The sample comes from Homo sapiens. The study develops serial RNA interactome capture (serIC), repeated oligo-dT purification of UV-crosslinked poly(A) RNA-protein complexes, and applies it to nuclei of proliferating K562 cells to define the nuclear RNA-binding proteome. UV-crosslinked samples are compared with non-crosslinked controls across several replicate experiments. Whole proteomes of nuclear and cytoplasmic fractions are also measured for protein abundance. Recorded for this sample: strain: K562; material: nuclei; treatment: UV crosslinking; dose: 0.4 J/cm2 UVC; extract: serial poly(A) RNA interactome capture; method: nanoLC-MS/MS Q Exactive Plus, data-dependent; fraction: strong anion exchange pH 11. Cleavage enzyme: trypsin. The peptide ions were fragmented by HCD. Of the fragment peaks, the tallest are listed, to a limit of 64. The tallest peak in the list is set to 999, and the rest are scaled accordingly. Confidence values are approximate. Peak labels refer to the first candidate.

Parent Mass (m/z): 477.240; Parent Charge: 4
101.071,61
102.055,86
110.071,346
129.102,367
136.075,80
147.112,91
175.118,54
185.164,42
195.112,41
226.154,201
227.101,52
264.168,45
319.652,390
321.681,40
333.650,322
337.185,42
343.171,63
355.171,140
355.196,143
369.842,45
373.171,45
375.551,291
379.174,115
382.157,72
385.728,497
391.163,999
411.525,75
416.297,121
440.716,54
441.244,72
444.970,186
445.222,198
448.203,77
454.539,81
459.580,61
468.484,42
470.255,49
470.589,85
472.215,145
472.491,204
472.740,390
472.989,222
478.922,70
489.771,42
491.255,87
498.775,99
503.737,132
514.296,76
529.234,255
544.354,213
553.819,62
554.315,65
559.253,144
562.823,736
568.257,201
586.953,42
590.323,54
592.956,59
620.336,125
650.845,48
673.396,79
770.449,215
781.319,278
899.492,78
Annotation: 147.112 -> y1 +K; 416.297 -> y3 +LR; 544.354 -> y4 +Q; 673.396 -> y5 +E; 770.449 -> y6 +P; 385.728 -> y6(2+); 899.492 -> y7 +E; 514.296 -> y8(2+) +K; 562.823 -> y9(2+) +P; 375.551 -> y9(3+); 620.336 -> y10(2+) +D; 459.580 -> y11(3+) +H; 343.171 -> b3 +RGE; 472.215 -> b4 +E; 529.234 -> b5 +G; 333.650 -> b6(2+) +H; 781.319 -> b7 +D; 391.163 -> b7(2+); 503.737 -> b9(2+) +PK; 568.257 -> b10(2+) +E; 379.174 -> b10(3+); 411.525 -> b11(3+) +P; 454.539 -> b12(3+) +E; 586.953 -> b15(3+) +QLR; 129.102 -> y1-18; 264.168 -> y4-17(2+); 441.244 -> y7-18(2+); 553.819 -> y9-18(2+); 554.315 -> y9-17(2+); 382.157 -> b7-18(2+); 559.253 -> b10-18(2+); 472.491 -> prec-18(4+); 472.740 -> prec-17(4+); 226.154 -> internal PK; 227.101 -> internal EP; 337.185 -> internal PKE-18; 355.196 -> internal PKE; 101.071 -> imm(Q); 102.055 -> imm(E); 110.071 -> imm(H); 472.989 -> prec-17(4+) iso1
Top candidate: RGEEGHDPKEPEQLRK selected as M+1
Probability: 90%
Molecular formula: C79H129N27O28
Monoisotopic mass: 1903.9500 Da
Intensity explained: 79%
Protein's organism: Homo sapiens
Stretches of unproven order: R1-E3, L14-R15